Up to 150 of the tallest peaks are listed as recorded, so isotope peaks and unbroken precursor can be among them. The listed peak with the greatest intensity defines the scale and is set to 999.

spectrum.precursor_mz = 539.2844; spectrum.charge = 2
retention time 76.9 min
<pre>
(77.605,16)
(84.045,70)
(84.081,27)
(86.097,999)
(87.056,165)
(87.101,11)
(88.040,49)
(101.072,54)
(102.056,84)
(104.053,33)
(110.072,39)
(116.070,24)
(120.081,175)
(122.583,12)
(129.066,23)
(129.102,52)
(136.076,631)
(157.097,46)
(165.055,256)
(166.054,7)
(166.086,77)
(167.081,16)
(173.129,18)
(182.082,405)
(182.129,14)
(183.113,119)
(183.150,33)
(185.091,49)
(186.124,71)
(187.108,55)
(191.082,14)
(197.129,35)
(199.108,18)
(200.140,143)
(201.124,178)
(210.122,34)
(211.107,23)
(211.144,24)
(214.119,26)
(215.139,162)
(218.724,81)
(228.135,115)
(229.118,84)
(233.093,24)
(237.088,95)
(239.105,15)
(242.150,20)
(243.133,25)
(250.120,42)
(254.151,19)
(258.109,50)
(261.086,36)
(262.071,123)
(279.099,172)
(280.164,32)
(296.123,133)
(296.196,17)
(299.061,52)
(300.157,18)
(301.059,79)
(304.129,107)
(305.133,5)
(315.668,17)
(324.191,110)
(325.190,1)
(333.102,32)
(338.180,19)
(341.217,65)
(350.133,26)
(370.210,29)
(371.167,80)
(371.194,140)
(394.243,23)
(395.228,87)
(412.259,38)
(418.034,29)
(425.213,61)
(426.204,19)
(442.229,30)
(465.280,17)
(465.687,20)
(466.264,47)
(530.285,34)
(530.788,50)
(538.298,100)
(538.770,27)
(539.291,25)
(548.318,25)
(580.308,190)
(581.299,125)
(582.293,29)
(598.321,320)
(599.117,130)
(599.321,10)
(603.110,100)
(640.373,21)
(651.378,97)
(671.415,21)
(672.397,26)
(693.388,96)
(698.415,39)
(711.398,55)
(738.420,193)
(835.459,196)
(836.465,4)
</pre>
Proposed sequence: QVIAADLANY
Match confidence: 99%
Modified residues: none | Precursor mass error: +3.7 ppm | Explained intensity: 56% | Cleavages seen: 7 of 9 | Taxon: Homo sapiens | Precursor neutral mass: 1076.554 Da | Order taken from the database: Q1-V2, A5-D6
Annotated peaks: 84.045 is imm. Q-NH3 | 86.097 is imm. L/I | 87.056 is imm. N | 87.101 is imm. L/I isotope | 88.040 is imm. D | 101.072 is a1 | 136.076 is imm. Y | 182.082 is y1 | 200.140 is a2 | 201.124 is internal-DL-CO | 210.122 is b2-H2O | 211.107 is b2-NH3 | 228.135 is b2 | 229.118 is internal-DL | 258.109 is internal-AAD | 279.099 is y2-NH3 | 296.123 is y2 | 300.157 is internal-ADL | 324.191 is b3-NH3 | 341.217 is b3 | 350.133 is y3-NH3 | 371.194 is internal-IAAD | 394.243 is b4-H2O | 395.228 is b4-NH3 | 412.259 is b4 | 465.280 is b5-H2O | 466.264 is b5-NH3 | 530.285 is prec-H2O(2+) | 580.308 is b6-H2O | 581.299 is b6-NH3 | 598.321 is b6 | 599.321 is b6 isotope | 693.388 is b7-H2O | 711.398 is b7

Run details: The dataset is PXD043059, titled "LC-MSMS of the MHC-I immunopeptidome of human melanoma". The sample was prepared from Homo sapiens. The sample: extract: MHC class I immunoprecipitated peptides. Sample preparation did not include digestion with a protease. Data acquired on orbitrap.